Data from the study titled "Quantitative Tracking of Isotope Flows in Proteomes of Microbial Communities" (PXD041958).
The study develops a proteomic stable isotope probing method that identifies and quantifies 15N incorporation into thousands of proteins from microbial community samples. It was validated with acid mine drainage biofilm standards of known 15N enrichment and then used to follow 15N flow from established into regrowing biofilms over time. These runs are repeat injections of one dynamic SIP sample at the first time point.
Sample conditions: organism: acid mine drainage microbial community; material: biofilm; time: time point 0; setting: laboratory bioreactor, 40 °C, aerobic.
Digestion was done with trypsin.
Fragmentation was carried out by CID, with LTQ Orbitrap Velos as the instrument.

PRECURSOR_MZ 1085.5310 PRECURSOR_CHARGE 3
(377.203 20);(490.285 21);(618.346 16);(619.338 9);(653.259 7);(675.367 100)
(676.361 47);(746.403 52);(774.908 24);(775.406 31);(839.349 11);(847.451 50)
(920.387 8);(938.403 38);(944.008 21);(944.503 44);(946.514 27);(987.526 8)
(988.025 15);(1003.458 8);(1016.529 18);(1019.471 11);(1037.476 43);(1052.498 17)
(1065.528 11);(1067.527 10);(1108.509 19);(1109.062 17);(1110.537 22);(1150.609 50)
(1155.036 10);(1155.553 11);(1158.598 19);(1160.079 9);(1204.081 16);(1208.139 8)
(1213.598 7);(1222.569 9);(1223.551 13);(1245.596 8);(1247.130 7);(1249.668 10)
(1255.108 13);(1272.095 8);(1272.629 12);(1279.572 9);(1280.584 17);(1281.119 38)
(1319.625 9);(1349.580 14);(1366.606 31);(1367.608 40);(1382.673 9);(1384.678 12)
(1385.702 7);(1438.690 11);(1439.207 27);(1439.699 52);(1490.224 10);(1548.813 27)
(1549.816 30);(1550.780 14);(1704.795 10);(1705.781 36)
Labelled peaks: {"y3 +TEK": 377.203, "y4 +I": 490.285, "y5 +Q": 618.346, "y6 +G": 675.367, "y7 +A": 746.403, "b6": 653.259, "b8 +WV": 938.403, "b9 +V": 1037.476, "b9-H2O": 1019.471}
Possible sequences:
#1 TSGEMFWVVSNGSPLQPAMVGFVSAGQITEK (moderate)
#2 TAGEMFWVVSNGSPLQPAM[+15.9949]VGFVSAGQITEK (very low)
Different peptides fit this precursor.
Neutral mass: 3253.571 Da